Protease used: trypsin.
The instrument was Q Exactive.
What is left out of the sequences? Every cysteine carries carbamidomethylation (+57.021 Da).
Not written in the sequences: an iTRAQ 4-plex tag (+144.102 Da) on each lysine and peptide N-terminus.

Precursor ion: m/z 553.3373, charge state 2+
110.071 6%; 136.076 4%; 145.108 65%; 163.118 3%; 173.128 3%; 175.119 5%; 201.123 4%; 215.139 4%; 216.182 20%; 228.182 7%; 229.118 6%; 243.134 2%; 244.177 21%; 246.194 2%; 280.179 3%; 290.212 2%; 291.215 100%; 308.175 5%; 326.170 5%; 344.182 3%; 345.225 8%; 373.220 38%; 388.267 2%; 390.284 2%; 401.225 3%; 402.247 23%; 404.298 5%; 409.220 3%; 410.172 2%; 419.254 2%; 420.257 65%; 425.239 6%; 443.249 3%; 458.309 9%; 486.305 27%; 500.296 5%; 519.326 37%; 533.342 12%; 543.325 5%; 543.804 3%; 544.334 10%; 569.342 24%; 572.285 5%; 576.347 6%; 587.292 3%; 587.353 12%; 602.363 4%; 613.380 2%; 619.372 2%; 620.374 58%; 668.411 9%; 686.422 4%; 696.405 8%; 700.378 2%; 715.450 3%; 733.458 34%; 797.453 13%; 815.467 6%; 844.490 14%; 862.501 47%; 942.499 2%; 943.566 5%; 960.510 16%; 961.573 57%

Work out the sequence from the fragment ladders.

With m/z 553.3373 and charge 2+, the precursor has a neutral mass of 1104.660 Da.

y series, C-terminal end first, starting from the mass of water plus a proton (19.018):
y1 291.215: +272.197 = K(+144.10)
y2 420.257: +129.042 = E
y3 519.326: +99.069 = V
y4 620.374: +101.048 = T
y5 733.458: +113.084 = L/I
y6 862.501: +129.043 = E
Last y ion to whole peptide (MH+): 243.17 = V with the terminal +144.10

Starting from a proton (1.007), the b series reads from the N-terminus:
b1 244.177: +243.170 = V with the terminal +144.10
b2 373.220: +129.043 = E
b3 486.305: +113.085 = L/I
b4 587.353: +101.048 = T
b5 686.422: +99.069 = V
b6 815.467: +129.045 = E
Between the last b ion and the whole peptide (MH+ - H2O): 272.19 = K(+144.10)

The peptide comes out as VELTVEK, calculated mass 1104.663 Da. Telling L from I takes more than these masses.

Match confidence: 95%
Peak assignments: 145.11 intact tag, 173.13 TV-28 internal, 201.12 TV internal, 215.14 LT internal, 216.18 a1, 229.12 VE internal, 243.13 EL internal, 244.18 b1, 291.22 y1, 326.17 ELT-18 internal, 344.18 ELT internal, 345.23 a2, 373.22 b2, 402.25 y2-18, 420.26 y2, 443.25 ELTV internal, 458.31 a3, 486.31 b3, 519.33 y3, 544.33 precursor-18^2+, 569.34 b4-18, 587.35 b4, 602.36 y4-18, 620.37 y4, 668.41 b5-18, 686.42 b5, 715.45 y5-18, 733.46 y5, 797.45 b6-18, 815.47 b6, 844.49 y6-18, 862.50 y6